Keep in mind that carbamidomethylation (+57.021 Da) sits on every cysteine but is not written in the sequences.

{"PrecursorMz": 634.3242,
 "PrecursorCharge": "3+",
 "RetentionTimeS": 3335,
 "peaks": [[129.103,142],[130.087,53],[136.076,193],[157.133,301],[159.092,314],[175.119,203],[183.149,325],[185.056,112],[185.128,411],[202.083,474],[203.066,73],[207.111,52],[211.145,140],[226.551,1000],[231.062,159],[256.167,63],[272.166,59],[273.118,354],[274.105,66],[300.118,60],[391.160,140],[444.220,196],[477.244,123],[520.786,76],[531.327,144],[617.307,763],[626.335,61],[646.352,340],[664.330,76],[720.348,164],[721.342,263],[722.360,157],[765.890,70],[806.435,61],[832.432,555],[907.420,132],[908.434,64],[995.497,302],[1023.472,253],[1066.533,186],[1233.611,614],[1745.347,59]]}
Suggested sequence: IAADSPIPIGCSFKPGDR (0.90)
Elemental formula: C83H133N23O26S
Calculated monoisotopic mass: 1899.9513 Da
Precursor mass error: -0.3 ppm
Explained intensity: 36%
Protein match: NAD-binding protein (FOMPIDRAFT_159638, S8FUZ9)
Residues: 70-87
Measured neutral mass: 1899.951 Da
Residues whose order the peaks leave open: I1-A2, S5-I7, P8-I9, G10-K14, P15-D17
Assignments: 157.13 -> a2+ | 175.12 -> y1+ | 185.13 -> b2+ | 256.17 -> b3+ | 273.12 -> y2-NH3+ | 274.11 -> internal ADS | 300.12 -> internal DSP | 444.22 -> y4+ | 617.31 -> y11++ | 765.89 -> y14++ | 1023.47 -> y9+ | 1233.61 -> y11+

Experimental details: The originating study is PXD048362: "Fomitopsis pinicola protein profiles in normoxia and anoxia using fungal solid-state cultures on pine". The material is from Fomitopsis pinicola. Protein cleavage by trypsin. The spectra were recorded on Orbitrap Exploris 480.